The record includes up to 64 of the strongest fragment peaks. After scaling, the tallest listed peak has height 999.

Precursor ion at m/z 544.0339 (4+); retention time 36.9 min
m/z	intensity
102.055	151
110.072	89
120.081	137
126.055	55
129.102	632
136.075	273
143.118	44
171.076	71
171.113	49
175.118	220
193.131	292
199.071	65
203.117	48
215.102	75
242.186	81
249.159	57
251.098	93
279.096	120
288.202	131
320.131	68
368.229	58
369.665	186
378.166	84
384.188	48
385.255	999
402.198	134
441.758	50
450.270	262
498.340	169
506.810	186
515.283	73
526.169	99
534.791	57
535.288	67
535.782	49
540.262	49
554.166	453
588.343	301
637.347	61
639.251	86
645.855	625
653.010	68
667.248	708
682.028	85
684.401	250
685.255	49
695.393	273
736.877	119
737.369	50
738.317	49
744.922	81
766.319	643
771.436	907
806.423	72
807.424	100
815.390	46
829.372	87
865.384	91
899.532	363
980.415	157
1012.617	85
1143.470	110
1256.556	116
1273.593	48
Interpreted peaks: y1 +R (175.118); y2 +L (288.202); y3 +P (385.255); y3++ (193.131); y4 +L (498.340); y6 +GE (684.401); y7 +S (771.436); y8 +K (899.532); y8++ (450.270); y9 +L (1012.617); y9++ (506.810); y10++ +Y (588.343); y11++ +D (645.855); y12++ +V (695.393); y13++ +V (744.922); y17+++ (653.010); y18+++ +S (682.028); b6 (685.255); y3-NH3 (368.229); y8-NH3++ (441.758); y11-NH3++ (637.347); b2-H2O (199.071); b5-H2O (554.166); b6-H2O (667.248); b7-H2O (766.319); b8-H2O (865.384); b9-H2O (980.415); b10-H2O (1143.470); b11-H2O (1256.556); b15-H2O++ (829.372); a1 (102.055); int(VD) (215.102); int(LK) (242.186); int(DY) (279.096); int(VDY) (378.166); int(KSGE) (402.198); immonium H (110.072); immonium Y (136.075)
Assignment: ESDCHLVVDYLKSGELPLR 0.90
Molecular formula: C95H153N25O31S; Matched intensity: 78%; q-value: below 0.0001; Protein: Aminoglycoside phosphotransferase domain-containing protein (Amuc_0030, B2UL88); Taxon: Akkermansia muciniphila; Observed mass: 2172.106 Da

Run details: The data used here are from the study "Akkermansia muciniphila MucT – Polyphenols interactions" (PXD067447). The material is from Akkermansia muciniphila ATCC BAA-835. Digestion protease: trypsin. The spectra come from Orbitrap Exploris 480, and fragmentation was by HCD.